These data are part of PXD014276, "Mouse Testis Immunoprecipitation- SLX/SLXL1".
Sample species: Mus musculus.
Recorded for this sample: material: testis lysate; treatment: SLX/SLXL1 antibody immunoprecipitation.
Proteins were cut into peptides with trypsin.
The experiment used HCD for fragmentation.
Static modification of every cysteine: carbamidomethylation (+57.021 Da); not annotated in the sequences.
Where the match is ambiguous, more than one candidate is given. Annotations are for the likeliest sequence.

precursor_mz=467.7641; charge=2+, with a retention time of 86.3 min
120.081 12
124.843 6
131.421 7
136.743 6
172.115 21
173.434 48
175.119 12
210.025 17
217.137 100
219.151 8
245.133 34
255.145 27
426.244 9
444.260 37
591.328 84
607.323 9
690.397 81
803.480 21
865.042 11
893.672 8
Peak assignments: 120.081 immonium F, 175.119 y1, 217.137 a2, 245.133 b2, 255.145 y2-NH3, 426.244 y4-H2O, 444.260 y4, 591.328 y5, 690.397 y6, 803.480 y7
Candidate sequences:
* MLVFATPR [near certain, 99%]
Explained intensity: 75%; Source protein: X-linked retinitis pigmentosa GTPase regulator (Rpgr, Q9R0X5); Location: 361-368; Species: Mus musculus; Measured neutral mass: 933.514 Da; Specificity: one end was not made by the enzyme; Residues the ladder does not order: A5-P7